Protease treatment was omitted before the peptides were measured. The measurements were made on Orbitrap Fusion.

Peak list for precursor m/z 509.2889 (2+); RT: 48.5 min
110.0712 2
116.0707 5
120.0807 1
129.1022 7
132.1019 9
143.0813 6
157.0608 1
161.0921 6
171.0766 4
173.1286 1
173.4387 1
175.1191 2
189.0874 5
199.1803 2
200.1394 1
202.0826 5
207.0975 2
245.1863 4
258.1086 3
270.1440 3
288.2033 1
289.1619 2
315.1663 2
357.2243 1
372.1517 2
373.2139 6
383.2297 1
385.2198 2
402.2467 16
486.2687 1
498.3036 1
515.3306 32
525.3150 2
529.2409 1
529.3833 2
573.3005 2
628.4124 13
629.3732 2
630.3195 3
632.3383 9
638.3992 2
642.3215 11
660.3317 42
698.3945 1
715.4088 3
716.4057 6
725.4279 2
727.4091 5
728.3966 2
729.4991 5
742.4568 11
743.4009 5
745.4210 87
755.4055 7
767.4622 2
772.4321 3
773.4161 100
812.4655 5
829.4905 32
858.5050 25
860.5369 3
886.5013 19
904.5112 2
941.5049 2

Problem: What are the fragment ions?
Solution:
132.1019 → y1 +L
288.2033 → y2 +R
402.2467 → y3 +N
515.3306 → y4 +L
628.4124 → y5 +I
742.4568 → y6 +N
829.4905 → y7 +S
189.0874 → b2 +ST
385.2198 → y3-NH3
498.3036 → y4-NH3
725.4279 → y6-NH3
812.4655 → y7-NH3
171.0766 → b2-H2O
258.1086 → b3-H2O
372.1517 → b4-H2O
161.0921 → a2
315.1663 → internal SNI

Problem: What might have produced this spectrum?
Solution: STSNILNRL
Confidence: almost certain

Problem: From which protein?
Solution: Glycine receptor subunit beta (GLRB, P48167), residues 55 to 63.